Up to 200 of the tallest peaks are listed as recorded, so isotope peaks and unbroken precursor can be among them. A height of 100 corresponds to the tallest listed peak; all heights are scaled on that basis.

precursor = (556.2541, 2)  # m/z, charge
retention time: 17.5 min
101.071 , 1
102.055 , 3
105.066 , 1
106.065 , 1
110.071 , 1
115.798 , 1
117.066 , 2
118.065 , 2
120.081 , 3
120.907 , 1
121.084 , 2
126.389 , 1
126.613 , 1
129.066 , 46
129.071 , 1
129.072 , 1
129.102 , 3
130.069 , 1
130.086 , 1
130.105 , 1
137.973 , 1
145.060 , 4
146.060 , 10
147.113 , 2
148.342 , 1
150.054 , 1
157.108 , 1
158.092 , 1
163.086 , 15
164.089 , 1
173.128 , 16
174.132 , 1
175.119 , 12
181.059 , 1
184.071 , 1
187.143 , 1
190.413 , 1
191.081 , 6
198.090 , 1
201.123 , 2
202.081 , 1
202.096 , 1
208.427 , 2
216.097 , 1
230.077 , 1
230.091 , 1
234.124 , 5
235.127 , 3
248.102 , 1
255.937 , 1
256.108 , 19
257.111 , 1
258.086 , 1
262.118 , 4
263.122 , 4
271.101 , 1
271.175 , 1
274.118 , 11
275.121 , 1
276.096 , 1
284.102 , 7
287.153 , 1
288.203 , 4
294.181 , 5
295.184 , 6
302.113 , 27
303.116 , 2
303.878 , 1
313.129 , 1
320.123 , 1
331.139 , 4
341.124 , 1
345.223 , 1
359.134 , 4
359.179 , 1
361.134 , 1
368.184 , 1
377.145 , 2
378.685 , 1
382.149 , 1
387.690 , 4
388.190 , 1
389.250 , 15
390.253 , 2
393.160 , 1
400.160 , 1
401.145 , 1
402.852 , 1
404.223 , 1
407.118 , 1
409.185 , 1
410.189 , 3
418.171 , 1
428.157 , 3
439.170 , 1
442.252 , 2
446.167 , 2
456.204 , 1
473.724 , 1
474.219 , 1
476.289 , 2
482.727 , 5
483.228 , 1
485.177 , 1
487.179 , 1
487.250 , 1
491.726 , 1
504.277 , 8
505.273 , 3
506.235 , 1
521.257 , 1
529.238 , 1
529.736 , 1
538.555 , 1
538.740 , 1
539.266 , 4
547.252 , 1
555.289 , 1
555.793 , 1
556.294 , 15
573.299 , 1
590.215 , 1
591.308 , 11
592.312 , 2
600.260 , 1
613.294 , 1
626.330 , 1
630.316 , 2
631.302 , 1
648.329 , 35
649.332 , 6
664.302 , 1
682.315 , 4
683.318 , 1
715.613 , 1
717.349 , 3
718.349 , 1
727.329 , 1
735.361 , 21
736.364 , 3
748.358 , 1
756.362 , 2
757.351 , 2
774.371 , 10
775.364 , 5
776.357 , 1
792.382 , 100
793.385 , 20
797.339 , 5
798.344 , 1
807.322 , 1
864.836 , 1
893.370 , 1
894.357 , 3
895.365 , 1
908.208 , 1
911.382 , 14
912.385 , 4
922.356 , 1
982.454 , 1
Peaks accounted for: 102.055: a_1, 117.066: int GS-CO, 145.060: int GS, 157.108: y_1-H2O, 158.092: y_1-NH3, 175.119: y_1, 184.071: int GSG-H2O, 202.081: int GSG, 248.102: int W(+3.99)G, 271.175: y_2-NH3, 287.153: y_5-H2O^2, 288.203: y_2, 302.113: b_2-H2O, 303.116: b_2-H2O isotope, 320.123: b_2, 359.134: b_3-H2O, 359.179: y_7-H2O^2, 361.134: int GSDT, 368.184: y_7^2, 377.145: b_3, 387.690: y_8-H2O^2, 388.190: y_8-H2O^2 isotope, 389.250: y_3, 390.253: y_3 isotope, 446.167: b_4-H2O, 482.727: y_9-H2O^2, 483.228: y_9-H2O^2 isotope, 487.250: y_4-NH3, 504.277: y_4, 547.252: p-H2O^2, 573.299: y_5-H2O, 590.215: b_6-H2O, 591.308: y_5, 592.312: y_5 isotope, 630.316: y_6-H2O, 631.302: y_6-NH3, 648.329: y_6, 649.332: y_6 isotope, 717.349: y_7-H2O, 718.349: y_7-H2O isotope, 735.361: y_7, 736.364: y_7 isotope, 774.371: y_8-H2O, 775.364: y_8-NH3, 792.382: y_8, 793.385: y_8 isotope, 982.454: y_9
Proposed sequence: EW(+3.99)GSGSDTLR
Posterior probability: 0.90
Mods: oxidation to kynurenine on W2
Precursor mass error: -0.5 ppm
Matched intensity: 53%
Cleavages seen: 9 of 9
Protein: Sarcoplasmic/endoplasmic reticulum calcium ATPase 2 (ATP2A2, P16615)
Position in protein: 550-559
Species: Homo sapiens
Order taken from the database: none

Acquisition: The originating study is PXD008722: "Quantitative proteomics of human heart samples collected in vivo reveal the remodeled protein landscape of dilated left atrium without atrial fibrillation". Species: Homo sapiens. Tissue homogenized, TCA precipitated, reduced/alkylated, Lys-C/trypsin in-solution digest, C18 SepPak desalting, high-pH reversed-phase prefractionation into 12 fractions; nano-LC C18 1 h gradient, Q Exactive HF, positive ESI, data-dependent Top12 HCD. Digestion: trypsin. Dissociation method: HCD.